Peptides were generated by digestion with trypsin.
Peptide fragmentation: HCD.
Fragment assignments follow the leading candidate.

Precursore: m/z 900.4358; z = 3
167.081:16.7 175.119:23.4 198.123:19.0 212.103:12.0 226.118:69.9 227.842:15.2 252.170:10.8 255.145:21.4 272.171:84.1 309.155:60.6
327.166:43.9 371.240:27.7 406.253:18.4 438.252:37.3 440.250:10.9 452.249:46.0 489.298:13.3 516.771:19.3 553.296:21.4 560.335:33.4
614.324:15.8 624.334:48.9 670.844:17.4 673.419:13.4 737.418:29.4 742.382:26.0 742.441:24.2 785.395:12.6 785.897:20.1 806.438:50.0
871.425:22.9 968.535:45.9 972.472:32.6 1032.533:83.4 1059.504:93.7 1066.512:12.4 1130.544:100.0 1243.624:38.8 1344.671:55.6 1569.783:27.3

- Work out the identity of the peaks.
  175.119 (y1); 272.171 (y2); 371.240 (y3); 614.324 (y5); 742.382 (y6); 871.425 (y7); 972.472 (y8); 1059.504 (y9); 1130.544 (y10); 1243.624 (y11); 1344.671 (y12); 785.395 (y14^2+); 452.249 (b1); 553.296 (b2); 624.334 (b3); 737.418 (b4); 255.145 (y2-NH3); 489.298 (b2-CH4SO); 560.335 (b3-CH4SO); 673.419 (b4-CH4SO); 806.438 (b5-H3PO4); 1032.533 (b7-H3PO4); 1066.512 (b7-CH4SO); 198.123 (int PQ-CO); 226.118 (int PQ); 309.155 (int PQT-H2O); 327.166 (int PQT); 440.250 (int PQTL); 785.897 (y14^2+ M+1)

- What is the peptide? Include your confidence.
  [TMTpro]-M[Oxidation]TAIS[Phospho]PEPQTLASTEQNEVPR
Match confidence: firm, 99%
Alternative assignments: n/a